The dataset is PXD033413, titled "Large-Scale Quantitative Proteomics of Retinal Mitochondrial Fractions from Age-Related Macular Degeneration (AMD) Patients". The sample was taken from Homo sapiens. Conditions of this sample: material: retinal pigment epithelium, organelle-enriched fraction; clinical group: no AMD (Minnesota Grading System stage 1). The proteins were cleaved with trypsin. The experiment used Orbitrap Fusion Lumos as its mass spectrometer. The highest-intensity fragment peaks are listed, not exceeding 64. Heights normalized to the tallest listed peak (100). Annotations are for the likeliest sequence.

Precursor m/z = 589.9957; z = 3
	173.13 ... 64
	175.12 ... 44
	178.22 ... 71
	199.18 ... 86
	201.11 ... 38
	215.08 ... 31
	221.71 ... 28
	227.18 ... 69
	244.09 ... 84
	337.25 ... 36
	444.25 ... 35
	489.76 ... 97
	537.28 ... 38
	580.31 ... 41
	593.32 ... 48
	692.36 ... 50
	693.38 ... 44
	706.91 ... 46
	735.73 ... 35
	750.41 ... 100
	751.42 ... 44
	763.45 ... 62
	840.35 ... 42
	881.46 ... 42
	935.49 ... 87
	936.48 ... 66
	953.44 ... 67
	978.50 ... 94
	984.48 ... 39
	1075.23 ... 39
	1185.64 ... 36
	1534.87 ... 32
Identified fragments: 175.12 (y1 +R), 580.31 (y4 +LYE), 935.49 (y7 +NQL), 1185.64 (y9 +LH), 593.32 (y9(2+)), 244.09 (b2 +DQ)
Peptide matches:
- DQLLLLHNQLLYER 90%
Modified residues: none; Molecular formula: C80H130N22O23; Monoisotopic mass: 1766.9679 Da; Matched intensity: 20%; Bonds covered: 5 of 13; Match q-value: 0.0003; From protein: Hamartin (TSC1, Q92574); Position in protein: 693-706; Species: Homo sapiens